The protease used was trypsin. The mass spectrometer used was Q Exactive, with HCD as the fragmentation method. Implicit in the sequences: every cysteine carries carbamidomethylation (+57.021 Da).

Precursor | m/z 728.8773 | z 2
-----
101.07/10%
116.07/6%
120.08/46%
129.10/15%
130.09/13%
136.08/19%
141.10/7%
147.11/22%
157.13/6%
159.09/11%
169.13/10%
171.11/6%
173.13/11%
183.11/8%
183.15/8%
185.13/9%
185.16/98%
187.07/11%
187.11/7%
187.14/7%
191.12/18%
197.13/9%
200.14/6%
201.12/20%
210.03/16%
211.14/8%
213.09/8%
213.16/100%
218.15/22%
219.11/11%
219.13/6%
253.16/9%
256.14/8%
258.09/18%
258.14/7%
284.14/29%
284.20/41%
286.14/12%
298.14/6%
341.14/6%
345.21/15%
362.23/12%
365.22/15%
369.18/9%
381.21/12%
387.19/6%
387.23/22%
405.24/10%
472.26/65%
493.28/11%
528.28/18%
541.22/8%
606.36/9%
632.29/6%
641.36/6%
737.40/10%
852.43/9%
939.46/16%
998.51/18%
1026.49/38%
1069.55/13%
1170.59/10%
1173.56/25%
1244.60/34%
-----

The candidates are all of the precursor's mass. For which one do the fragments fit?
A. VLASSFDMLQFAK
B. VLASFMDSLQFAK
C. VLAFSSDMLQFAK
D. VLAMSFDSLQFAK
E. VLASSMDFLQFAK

Option C: VLAFSSDMLQFAK.

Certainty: 99%
Fragment annotation: 213.16 b2 | 185.16 a2 | 120.08 imm(F) | 284.20 b3 | 1026.49 y9 | 1244.60 y11 | 1173.56 y10 | 218.15 y2 | 147.11 y1 | 201.12 y2-NH3 | 191.12 int(AF-CO) | 939.46 y8 | 365.22 y3 | 129.10 y1-H2O | 130.09 y1-NH3 | 219.11 int(AF) | 493.28 y4 | 101.07 imm(Q) | 737.40 y6 | 852.43 y7 | 606.36 y5 | 185.13 int(LA) | 157.13 int(LA-CO) | 200.14 y2-H2O